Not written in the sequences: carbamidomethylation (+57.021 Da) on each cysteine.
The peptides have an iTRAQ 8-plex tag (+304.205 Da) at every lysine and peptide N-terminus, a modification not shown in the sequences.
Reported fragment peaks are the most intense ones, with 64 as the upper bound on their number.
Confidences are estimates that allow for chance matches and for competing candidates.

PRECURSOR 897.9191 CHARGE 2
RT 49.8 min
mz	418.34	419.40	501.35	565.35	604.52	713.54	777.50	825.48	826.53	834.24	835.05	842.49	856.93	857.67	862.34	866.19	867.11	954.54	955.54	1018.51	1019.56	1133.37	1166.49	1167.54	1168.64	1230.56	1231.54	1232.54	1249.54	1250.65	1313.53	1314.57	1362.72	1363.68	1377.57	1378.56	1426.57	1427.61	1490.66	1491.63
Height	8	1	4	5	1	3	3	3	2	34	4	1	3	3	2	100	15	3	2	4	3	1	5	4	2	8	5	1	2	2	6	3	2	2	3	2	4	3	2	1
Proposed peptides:
  LM[Oxidation]PDEGSM[Oxidation]YYPR [0.90]
Elemental formula: C71[13C]7H119N18[15N]O25S2 | Explained intensity: 16% | Cleavages seen: 3 of 11 | Residues the ladder does not order: P3-D4, E5-R12
Peak identities:
418.34	b(1)
419.40	b(1) M+1
565.35	b(2)
777.50	b(4)
1018.51	y(8)
1019.56	y(8) M+1
1230.56	y(10)
1231.54	y(10) M+1
1377.57	y(11)
1378.56	y(11) M+1

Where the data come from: The sample under study is from Rattus rattus. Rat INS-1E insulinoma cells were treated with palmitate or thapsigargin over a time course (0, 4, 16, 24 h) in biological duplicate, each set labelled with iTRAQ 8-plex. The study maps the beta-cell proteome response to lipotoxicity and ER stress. Sample conditions: material: INS-1E insulinoma cells; strain: INS-1E. Cleaved with trypsin. MS instrument: LTQ Orbitrap Velos | fragmentation: CID. Fragment masses are of low resolution, good to about 0.5 m/z.